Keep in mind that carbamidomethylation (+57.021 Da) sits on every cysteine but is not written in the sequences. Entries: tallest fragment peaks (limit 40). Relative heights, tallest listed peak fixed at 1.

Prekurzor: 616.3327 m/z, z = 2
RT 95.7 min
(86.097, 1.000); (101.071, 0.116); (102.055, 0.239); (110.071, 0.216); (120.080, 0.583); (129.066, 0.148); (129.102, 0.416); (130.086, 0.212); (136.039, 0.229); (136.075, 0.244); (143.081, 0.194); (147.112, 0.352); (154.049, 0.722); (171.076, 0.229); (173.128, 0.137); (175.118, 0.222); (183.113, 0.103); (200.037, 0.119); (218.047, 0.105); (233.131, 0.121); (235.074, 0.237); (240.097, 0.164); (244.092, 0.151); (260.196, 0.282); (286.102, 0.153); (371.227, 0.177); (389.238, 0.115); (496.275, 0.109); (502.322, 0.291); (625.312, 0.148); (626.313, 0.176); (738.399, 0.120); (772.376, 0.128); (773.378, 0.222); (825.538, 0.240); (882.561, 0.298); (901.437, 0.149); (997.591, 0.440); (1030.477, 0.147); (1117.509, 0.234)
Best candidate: SM(+15.99)DGPLLLEIK
How sure: secure, 99%
Other contenders: nothing close
Precursor error: -1.7 ppm
Explained intensity: 48%
Bond coverage: 7 of 10
From protein: 2-hydroxyacyl-CoA lyase 2 (MEDL_24594, A0A8S3RW58)
Residues: 420-430
Stretches of unproven order: S1-M2, P5-L7
Explained peaks: 147.112 -> y1 | 260.196 -> y2 | 389.238 -> y3 | 502.322 -> y4 | 825.538 -> y7 | 882.561 -> y8 | 997.591 -> y9 | 235.074 -> b2 | 129.102 -> y1-H2O | 130.086 -> y1-NH3 | 371.227 -> y3-H2O | 171.076 -> b2-CH4SO | 286.102 -> b3-CH4SO | 86.097 -> Imm-L/I | 102.055 -> Imm-E

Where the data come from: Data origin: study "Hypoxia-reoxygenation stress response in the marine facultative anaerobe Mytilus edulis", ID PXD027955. Biological source: Mytilus edulis. Recorded for this sample: material: digestive gland mitochondria; extract: phosphoprotein enrichment; treatment: normoxic control. The protein sample was treated with trypsin for digestion. These spectra were measured on Q Exactive.